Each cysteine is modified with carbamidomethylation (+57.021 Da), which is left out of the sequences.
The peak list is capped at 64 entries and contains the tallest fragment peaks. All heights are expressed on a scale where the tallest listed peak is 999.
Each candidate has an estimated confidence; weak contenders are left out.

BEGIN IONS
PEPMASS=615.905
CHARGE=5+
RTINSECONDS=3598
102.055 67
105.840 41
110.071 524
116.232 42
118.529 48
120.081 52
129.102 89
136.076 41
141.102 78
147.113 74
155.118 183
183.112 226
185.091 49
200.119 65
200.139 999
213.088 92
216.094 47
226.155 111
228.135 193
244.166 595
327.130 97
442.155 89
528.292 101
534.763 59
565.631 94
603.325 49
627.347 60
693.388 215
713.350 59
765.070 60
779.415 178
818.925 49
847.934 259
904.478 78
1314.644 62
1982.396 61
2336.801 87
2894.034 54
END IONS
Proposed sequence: NLPDNDNEENLIHGDFRLDNIVFHPK (0.90)
Modified residues: none
Calculated monoisotopic mass: 3074.4846 Da
Explained intensity: 71%
Cleavages seen: 9 of 25
Species: Homo sapiens
Observed mass: 3074.489 Da
Order taken from the database: N1-L2, P3-N7, E8-L11, G14-D15, F16-V22, F23-H24
Annotation: y1 (147.113) | y2 (244.166) | y4 (528.292) | y11^2 (693.388) | y13^2 (779.415) | y14^3 (565.631) | y15^2 (904.478) | y15^3 (603.325) | y19^3 (765.070) | b2 (228.135) | y1-18 (129.102) | y2-18 (226.155) | a2 (200.139) | internal PD-28 (185.091) | internal PD (213.088) | internal PDN (327.130) | internal PDND (442.155) | E immonium (102.055) | H immonium (110.071) | F immonium (120.081)

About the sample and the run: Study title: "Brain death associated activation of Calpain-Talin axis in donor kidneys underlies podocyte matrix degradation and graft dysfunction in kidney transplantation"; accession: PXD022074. organism=Homo sapiens. Conditions of this sample: run type: fraction series; material: kidney cortex biopsy, pooled; fraction: gel slice 09. Enzyme: trypsin. Instrument | Q Exactive HF.